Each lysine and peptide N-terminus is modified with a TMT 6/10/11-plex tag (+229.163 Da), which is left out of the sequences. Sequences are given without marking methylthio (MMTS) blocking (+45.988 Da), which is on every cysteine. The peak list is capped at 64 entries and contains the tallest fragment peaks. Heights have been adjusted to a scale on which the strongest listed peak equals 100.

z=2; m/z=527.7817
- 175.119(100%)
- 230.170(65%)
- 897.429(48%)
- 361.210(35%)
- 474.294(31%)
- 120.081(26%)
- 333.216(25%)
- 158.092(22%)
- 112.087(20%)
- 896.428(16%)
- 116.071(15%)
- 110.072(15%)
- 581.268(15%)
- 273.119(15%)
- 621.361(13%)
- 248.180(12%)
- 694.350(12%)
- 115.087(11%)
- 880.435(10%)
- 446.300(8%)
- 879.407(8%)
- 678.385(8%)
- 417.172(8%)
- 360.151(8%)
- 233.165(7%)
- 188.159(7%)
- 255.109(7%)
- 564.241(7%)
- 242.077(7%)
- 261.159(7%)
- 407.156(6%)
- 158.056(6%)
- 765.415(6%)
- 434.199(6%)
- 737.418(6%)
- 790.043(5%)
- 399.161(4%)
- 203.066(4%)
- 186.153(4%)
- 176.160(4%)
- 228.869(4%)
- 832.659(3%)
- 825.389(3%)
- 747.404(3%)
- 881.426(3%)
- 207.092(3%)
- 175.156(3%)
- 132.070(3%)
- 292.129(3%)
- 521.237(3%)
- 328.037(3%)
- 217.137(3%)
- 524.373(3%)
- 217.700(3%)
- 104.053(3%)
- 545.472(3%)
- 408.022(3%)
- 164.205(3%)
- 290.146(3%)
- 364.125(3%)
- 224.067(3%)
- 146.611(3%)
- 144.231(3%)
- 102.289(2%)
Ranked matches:
1. MLFGSDR (firm)
Modified residues: only the fixed ones | Share of listed intensity explained: 67% | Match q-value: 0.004 | Source protein: Glutathione S-transferase kappa 1 (GSTK1, U3KN22) | Position in protein: 326-332 | Protein's organism: Oryctolagus cuniculus | Precursor neutral mass: 1053.549 Da
Ion assignments: 175.12 y1 | 290.15 y2 | 434.20 y4 | 581.27 y5 | 694.35 y6 | 361.21 b1 | 474.29 b2 | 621.36 b3 | 678.39 b4 | 765.42 b5 | 880.44 b6 | 158.09 y1-NH3 | 273.12 y2-NH3 | 360.15 y3-NH3 | 417.17 y4-NH3 | 564.24 y5-NH3 | 747.40 b5-H2O | 333.22 a1 | 446.30 a2 | 737.42 a5 | 203.07 int SD | 233.17 int LF-CO | 261.16 int LF | 292.13 int FGS | 407.16 int FGSD | 104.05 imm(M) | 112.09 imm(R-NH3) | 120.08 imm(F) | 230.17 intact tag

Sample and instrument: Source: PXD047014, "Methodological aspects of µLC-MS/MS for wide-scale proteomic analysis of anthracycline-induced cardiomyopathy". The sample material stems from Oryctolagus cuniculus. Experimental condition: strain: New Zealand White; material: left ventricular myocardium; tmt channels: daunorubicin-treated and saline control, 3 animals each. Protease for the digest: trypsin. Spectra from Q Exactive, fragmentation method HCD.